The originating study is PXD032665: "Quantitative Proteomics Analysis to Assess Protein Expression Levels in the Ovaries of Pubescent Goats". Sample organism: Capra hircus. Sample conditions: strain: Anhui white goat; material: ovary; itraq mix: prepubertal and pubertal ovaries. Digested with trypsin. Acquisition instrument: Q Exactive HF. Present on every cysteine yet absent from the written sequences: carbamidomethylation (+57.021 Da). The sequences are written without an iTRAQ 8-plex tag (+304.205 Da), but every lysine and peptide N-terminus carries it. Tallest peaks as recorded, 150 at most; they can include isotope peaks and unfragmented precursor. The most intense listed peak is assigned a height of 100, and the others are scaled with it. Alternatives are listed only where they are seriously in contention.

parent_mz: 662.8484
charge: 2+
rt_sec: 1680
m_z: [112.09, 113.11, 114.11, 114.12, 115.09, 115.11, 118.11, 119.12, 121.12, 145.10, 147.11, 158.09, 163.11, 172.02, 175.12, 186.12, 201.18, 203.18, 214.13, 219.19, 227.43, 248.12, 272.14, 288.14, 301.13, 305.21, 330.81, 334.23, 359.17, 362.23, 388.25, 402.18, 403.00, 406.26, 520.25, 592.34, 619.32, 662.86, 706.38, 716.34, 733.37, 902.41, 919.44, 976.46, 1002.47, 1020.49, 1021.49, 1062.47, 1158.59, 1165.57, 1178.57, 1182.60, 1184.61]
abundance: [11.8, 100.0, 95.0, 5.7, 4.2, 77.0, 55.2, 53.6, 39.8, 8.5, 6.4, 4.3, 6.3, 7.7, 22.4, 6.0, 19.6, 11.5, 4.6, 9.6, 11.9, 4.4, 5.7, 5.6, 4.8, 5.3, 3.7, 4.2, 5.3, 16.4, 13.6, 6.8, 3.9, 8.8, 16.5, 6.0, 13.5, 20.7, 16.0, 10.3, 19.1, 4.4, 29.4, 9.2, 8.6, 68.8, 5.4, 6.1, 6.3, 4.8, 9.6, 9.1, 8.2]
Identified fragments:
* 175.12 = y1
* 520.25 = y5
* 619.32 = y6
* 733.37 = y7
* 919.44 = y8
* 406.26 = b1
* 592.34 = b2
* 706.38 = b3
* 158.09 = y1-NH3
* 272.14 = y2-NH3
* 359.17 = y3-NH3
* 716.34 = y7-NH3
* 902.41 = y8-NH3
* 112.09 = imm. R-NH3
* 113.11 = tag reporter
* 114.11 = tag reporter
* 114.12 = tag reporter
* 115.11 = tag reporter
* 118.11 = tag reporter
* 119.12 = tag reporter
* 121.12 = tag reporter
Possible sequences:
- TWNVGSSNR | very strong
Formula: C49[13C]7H89N18[15N]O18; Calculated mass: 1323.6838 Da; Share of listed intensity explained: 65%; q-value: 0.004; Measured neutral mass: 1323.682 Da; Order not fixed by the main ion series: G5-N8